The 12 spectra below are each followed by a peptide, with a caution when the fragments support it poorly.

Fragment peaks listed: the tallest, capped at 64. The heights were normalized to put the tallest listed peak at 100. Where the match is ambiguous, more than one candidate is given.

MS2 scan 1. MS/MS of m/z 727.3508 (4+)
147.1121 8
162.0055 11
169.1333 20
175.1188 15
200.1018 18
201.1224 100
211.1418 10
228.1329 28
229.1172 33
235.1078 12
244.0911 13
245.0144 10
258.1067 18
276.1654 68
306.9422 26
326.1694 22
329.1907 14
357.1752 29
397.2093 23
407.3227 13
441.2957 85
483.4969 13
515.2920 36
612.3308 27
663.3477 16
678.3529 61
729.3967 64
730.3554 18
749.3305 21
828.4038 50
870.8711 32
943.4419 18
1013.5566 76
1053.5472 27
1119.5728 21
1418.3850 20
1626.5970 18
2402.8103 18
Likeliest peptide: VEQIAAIAQELNELDYYDSHNVN(deam)TR
How sure: favoured, 80%
Alternatives: VEQIAAIAQELNELDYYDSHN(deam)VNTR - outside chance, 5%
Fragment matches, taking the likeliest candidate:
mz,ion
175.1188,y1
276.1654,y2
749.3305,y12^2
870.8711,y14^2
229.1172,b2
357.1752,b3
612.3308,b6
1053.5472,b10
201.1224,a2

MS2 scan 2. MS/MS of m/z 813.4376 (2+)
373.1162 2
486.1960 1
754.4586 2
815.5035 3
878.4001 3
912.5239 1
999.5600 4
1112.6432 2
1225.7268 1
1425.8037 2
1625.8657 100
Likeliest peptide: M(ox)AAE(-h2o)ILSGTPAAVQLR
How sure: outside chance, 30%
Alternatives: other - favoured, 70%
Fragment matches:
mz,ion
754.4586,y7
912.5239,y9
999.5600,y10
1112.6432,y11
1225.7268,y12
1625.8657,precursor

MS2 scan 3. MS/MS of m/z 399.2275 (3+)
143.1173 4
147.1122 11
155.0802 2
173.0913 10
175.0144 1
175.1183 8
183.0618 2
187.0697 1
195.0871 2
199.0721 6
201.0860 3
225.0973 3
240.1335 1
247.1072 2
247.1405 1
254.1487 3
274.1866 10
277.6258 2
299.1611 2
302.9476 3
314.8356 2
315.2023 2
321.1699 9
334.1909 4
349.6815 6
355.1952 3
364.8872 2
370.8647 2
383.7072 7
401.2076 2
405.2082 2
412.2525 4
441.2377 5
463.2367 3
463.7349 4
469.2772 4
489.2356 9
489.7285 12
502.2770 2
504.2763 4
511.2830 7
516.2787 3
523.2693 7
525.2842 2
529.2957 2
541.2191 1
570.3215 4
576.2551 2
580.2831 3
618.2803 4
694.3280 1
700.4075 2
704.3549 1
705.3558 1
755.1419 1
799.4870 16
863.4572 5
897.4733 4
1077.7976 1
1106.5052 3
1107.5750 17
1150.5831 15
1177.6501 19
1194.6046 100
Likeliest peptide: EK(me)EKPTGPPAK
How sure: uncertain, 55%
Alternatives: EKEK(me)PTGPPAK - outside chance, 10%; E(me)KEKPTGPPAK - outside chance, 10%; EKE(me)KPTGPPAK - outside chance, 10%
Fragment matches, taking the likeliest candidate:
mz,ion
147.1122,y1
315.2023,y3
412.2525,y4
469.2772,y5
570.3215,y6
334.1909,y7^2
401.2076,b3
529.2957,b4
441.2377,b8^2
525.2842,b10^2
254.1487,b2-H2O
511.2830,b4-H2O
355.1952,b6-H2O^2
383.7072,b7-H2O^2
863.4572,b8-H2O
516.2787,b10-H2O^2

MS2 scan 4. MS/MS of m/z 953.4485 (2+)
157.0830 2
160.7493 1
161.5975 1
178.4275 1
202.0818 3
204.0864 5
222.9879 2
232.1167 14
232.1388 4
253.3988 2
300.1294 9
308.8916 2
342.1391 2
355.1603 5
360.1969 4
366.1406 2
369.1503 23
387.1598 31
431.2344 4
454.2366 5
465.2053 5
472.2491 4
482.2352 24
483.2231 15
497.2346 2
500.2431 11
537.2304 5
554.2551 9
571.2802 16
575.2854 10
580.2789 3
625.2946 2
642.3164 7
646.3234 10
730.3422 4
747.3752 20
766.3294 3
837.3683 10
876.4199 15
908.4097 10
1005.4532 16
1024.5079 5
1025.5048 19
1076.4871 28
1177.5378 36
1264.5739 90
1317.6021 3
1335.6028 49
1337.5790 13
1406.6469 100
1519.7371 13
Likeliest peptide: (cam)-AGNSLAASTAEETAGSAQGR
How sure: uncertain, 55%
Alternatives: other - uncertain, 45%
Fragment matches:
mz,ion
232.1388,y2
360.1969,y3
431.2344,y4
575.2854,y6
646.3234,y7
747.3752,y8
876.4199,y9
1005.4532,y10
1076.4871,y11
1177.5378,y12
1264.5739,y13
1335.6028,y14
1406.6469,y15
1519.7371,y16
300.1294,b3
387.1598,b4
500.2431,b5
571.2802,b6
642.3164,b7
730.3422,y8-NH3
1317.6021,y14-H2O
369.1503,b4-H2O
482.2352,b5-H2O
554.2551,b6-NH3
625.2946,b7-NH3
472.2491,a5
202.0818,internal NS

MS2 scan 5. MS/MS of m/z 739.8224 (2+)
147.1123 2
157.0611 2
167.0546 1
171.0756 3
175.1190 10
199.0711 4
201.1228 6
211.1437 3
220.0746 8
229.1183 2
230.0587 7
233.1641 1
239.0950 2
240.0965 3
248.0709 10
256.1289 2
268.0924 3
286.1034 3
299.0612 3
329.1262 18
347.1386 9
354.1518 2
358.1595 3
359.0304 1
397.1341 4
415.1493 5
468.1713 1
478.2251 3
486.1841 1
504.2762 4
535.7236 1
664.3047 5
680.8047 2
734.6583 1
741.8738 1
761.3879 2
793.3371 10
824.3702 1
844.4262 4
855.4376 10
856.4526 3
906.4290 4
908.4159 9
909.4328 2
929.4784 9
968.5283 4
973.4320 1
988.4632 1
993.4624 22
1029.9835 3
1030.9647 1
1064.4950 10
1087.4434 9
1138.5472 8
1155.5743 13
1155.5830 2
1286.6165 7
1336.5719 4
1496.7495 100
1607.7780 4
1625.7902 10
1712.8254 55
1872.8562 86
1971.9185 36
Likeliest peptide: (+26)-DGSEASLEWSSER
How sure: favoured, 75%
Alternatives: other - outside chance, 25%
Fragment matches:
mz,ion
175.1190,y1
478.2251,y4
664.3047,y5
906.4290,y7
993.4624,y8
1064.4950,y9
199.0711,b2
286.1034,b3
415.1493,b4
486.1841,b5
268.0924,b3-H2O
397.1341,b4-H2O
468.1713,b5-H2O
171.0756,a2

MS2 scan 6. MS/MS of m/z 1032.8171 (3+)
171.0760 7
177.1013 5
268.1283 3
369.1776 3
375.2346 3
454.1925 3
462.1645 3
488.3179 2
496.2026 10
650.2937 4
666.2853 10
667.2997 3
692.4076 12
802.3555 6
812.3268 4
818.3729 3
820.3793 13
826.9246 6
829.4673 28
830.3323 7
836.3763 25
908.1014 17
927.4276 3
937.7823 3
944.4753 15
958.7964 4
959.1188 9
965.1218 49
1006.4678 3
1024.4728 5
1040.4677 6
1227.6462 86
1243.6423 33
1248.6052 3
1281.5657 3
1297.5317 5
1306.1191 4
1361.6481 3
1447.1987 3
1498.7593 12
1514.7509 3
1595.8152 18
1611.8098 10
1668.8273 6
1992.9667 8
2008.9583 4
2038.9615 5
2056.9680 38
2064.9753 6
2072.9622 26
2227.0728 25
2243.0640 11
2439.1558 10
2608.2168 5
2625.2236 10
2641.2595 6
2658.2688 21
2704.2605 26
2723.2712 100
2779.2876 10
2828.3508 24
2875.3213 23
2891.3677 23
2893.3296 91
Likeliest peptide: GFP(ox)GP(ox)P(ox)GPDGLP(ox)GSM(ox)GPP(ox)GTPSVDHGFLVTR
How sure: outside chance, 20%
Alternatives: GFP(ox)GPP(ox)GPDGLP(ox)GSM(ox)GP(ox)P(ox)GTPSVDHGFLVTR - outside chance, 10%; GFP(ox)GPP(ox)GP(ox)DGLP(ox)GSM(ox)GPP(ox)GTPSVDHGFLVTR - outside chance, 5%; other - favoured, 65%
Fragment matches, taking the likeliest candidate:
mz,ion
375.2346,y3
488.3179,y4
692.4076,y6
829.4673,y7
1227.6462,y11
1498.7593,y14
1595.8152,y15
826.9246,y16^2
2056.9680,y20
2227.0728,y22
2439.1558,y24
1361.6481,y27^2
2779.2876,y28
1040.4677,b11
1992.9667,y20-CH4SO
2038.9615,y20-H2O
2658.2688,y27-CH4SO
2704.2605,y27-H2O
2828.3508,y29-CH4SO
2875.3213,y29-NH3
177.1013,a2
268.1283,internal P(ox)GP
369.1776,internal PP(ox)GT
454.1925,internal P(ox)GP(ox)P(ox)G
462.1645,internal P(ox)GSM(ox)G
496.2026,internal P(ox)P(ox)GPD

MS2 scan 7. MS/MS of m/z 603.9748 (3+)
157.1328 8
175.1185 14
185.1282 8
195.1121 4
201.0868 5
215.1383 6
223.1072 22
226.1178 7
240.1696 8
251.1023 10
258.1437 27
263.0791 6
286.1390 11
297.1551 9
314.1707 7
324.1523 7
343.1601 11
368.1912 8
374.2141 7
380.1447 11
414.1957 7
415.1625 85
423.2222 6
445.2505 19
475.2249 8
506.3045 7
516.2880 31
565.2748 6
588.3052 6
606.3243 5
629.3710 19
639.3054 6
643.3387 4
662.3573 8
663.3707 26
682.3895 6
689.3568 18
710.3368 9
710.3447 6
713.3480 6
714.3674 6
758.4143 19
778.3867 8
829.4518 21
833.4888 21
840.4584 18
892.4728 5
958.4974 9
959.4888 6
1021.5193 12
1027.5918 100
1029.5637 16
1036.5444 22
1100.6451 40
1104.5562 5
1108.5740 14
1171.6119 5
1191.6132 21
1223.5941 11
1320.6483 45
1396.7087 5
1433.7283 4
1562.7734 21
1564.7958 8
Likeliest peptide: (cam)-DLGAPQAAAEAELAAAQR
How sure: favoured, 65%
Alternatives: other - outside chance, 35%
Fragment matches:
mz,ion
175.1185,y1
374.2141,y3
445.2505,y4
516.2880,y5
629.3710,y6
758.4143,y7
829.4518,y8
958.4974,y9
1171.6119,y12
1396.7087,y14
286.1390,b2
343.1601,b3
414.1957,b4
639.3054,b6
710.3447,b7
258.1437,a2
226.1178,internal GAP
297.1551,internal APQ
314.1707,internal AEL
368.1912,internal APQA

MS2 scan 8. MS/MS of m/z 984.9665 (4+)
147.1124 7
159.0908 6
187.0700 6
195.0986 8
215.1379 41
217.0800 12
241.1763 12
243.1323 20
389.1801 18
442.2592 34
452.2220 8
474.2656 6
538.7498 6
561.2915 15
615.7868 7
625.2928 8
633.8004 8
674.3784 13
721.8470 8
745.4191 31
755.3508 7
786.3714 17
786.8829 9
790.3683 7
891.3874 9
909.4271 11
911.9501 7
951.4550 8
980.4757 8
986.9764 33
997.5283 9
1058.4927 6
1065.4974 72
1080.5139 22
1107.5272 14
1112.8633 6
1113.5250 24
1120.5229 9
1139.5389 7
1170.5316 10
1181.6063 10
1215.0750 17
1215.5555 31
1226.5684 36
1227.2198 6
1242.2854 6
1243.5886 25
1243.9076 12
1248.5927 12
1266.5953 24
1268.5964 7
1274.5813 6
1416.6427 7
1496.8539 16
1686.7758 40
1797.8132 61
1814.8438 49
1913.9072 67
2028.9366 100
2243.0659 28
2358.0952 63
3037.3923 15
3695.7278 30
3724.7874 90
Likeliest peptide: EIGEATEH(cam)LTQLEADLTDVQDENFNANHALSGLER
How sure: uncertain, 45%
Alternatives: other - uncertain, 55%
Fragment matches:
mz,ion
474.2656,y4
561.2915,y5
674.3784,y6
745.4191,y7
1181.6063,y11
721.8470,y13^2
786.3714,y14^2
1686.7758,y15
1814.8438,y16
1913.9072,y17
2028.9366,y18
1065.4974,y19^2
2243.0659,y20
2358.0952,y21
1215.0750,y22^2
1112.8633,y29^3
243.1323,b2
1266.5953,b11
633.8004,b11^2
790.3683,b14^2
1797.8132,y16-NH3
1113.5250,y20-NH3^2
1170.5316,y21-H2O^2
1120.5229,b10-H2O
1248.5927,b11-H2O
625.2928,b11-NH3^2
3037.3923,b27-H2O
215.1379,a2
980.4757,precursor-H2O^4
187.0700,internal GE
217.0800,internal TD

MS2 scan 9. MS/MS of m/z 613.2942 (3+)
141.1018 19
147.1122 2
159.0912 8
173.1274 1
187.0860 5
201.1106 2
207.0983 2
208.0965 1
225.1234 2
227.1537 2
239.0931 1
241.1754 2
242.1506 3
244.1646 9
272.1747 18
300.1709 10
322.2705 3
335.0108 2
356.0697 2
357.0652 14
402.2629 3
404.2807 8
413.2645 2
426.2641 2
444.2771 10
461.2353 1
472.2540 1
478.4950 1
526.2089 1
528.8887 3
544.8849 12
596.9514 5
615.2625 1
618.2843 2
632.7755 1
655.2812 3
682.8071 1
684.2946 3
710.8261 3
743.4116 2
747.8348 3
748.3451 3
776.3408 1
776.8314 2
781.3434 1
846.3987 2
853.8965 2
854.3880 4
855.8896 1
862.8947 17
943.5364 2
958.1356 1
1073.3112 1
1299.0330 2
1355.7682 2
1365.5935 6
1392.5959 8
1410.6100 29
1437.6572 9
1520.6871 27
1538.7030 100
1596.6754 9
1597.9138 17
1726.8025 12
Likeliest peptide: unknown

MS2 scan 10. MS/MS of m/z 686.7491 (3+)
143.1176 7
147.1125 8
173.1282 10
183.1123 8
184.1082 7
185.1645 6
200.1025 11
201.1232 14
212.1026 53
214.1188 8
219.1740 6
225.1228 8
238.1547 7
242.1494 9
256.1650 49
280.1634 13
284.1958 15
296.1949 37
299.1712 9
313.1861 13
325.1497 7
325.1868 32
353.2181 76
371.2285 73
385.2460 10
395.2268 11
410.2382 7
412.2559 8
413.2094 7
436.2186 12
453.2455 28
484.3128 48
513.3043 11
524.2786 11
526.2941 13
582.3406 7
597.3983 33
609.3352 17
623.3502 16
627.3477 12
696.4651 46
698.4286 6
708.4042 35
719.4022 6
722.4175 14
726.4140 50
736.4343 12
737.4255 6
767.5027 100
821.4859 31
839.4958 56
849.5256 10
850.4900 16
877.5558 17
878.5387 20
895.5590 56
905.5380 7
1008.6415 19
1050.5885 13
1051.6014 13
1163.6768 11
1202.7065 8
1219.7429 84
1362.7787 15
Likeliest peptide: no peptide assigned

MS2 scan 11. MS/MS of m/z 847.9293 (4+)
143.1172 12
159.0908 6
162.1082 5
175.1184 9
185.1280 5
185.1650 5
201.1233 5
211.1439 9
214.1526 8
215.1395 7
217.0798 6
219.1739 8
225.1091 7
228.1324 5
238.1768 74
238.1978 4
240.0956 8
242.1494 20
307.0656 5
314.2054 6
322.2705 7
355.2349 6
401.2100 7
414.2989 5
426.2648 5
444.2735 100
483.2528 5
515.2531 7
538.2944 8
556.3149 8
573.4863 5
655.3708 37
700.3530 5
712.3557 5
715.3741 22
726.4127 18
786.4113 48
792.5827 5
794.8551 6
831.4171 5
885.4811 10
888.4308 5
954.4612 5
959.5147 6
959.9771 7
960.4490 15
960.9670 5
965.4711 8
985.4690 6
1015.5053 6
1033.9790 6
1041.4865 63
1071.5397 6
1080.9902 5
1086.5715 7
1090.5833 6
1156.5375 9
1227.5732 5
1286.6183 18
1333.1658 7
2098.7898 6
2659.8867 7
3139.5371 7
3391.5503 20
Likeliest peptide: (cam)-LALSNVAPLTGNVYSGFGFHSAQDSALLYYR
How sure: uncertain, 40%
Alternatives: other - uncertain, 60%
Fragment matches:
mz,ion
175.1184,y1
885.4811,y7
712.3557,y12^2
1041.4865,y18^2
888.4308,y24^3
242.1494,b2
355.2349,b3
655.3708,b6
726.4127,b7
538.2944,b5-H2O
143.1172,a1
214.1526,a2
483.2528,internal PLTGN

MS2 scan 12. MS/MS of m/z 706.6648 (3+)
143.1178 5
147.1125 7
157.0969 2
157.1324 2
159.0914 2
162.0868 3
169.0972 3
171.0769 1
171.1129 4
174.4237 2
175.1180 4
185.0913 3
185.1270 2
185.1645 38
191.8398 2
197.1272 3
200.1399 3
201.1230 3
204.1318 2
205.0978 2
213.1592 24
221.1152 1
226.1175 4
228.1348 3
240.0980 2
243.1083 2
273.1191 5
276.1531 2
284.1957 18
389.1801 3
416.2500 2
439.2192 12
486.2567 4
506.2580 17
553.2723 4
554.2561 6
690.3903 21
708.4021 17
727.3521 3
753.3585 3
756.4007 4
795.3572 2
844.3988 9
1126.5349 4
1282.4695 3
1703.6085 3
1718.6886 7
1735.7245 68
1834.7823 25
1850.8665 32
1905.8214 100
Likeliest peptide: VLAVNQENEH(cam)LMEDYEK
How sure: outside chance, 30%
Alternatives: other - favoured, 70%
Fragment matches:
mz,ion
147.1125,y1
276.1531,y2
439.2192,y3
1735.7245,y13
1834.7823,y14
1905.8214,y15
213.1592,b2
284.1957,b3
1718.6886,y13-NH3
185.1645,a2
143.1178,internal AV-CO
157.1324,internal LA-CO
171.1129,internal AV
185.1270,internal LA
243.1083,internal NQ

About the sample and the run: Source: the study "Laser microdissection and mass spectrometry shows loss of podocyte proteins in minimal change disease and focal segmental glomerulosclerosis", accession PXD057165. The sample material stems from Homo sapiens. Observational proteomic study comparing podocyte proteins in laser-microdissected glomeruli from kidney biopsies of adults with minimal change disease and primary focal segmental glomerulosclerosis against membranous nephropathy (proteinuric control) and time-zero kidney transplant biopsies (nonproteinuric control). Each case was processed and analysed separately by label-free LC-MS/MS. Digestion of the proteins employed trypsin. MS instrument: Q Exactive.